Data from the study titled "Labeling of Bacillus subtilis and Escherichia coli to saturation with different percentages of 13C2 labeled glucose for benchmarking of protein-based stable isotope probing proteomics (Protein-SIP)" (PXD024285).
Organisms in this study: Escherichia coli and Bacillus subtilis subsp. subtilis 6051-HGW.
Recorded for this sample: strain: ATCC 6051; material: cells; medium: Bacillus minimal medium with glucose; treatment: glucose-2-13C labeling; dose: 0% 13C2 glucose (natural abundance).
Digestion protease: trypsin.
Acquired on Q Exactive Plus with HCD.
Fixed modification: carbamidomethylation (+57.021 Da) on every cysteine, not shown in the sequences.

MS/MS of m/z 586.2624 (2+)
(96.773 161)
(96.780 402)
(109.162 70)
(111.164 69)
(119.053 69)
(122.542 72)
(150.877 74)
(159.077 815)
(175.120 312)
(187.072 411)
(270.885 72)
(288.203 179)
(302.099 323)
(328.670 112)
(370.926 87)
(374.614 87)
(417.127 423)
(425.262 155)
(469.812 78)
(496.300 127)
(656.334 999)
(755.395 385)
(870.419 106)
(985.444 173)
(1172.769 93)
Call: DAN(+0.98)DVCAHIR, probability 99%
Modified residues: deamidation on N3; Formula: C46H74N16O18S; Calculated mass: 1170.5088 Da; Bond coverage: 8 of 9; Organism: Bacillus subtilis; Measured neutral mass: 1170.510 Da
Ions assigned:
ion	m/z
a2	159.077
y1	175.120
b2	187.072
y2	288.203
b3	302.099
y5 2+	328.670
b4	417.127
y3	425.262
y4	496.300
y5	656.334
y6	755.395
y7	870.419
y8	985.444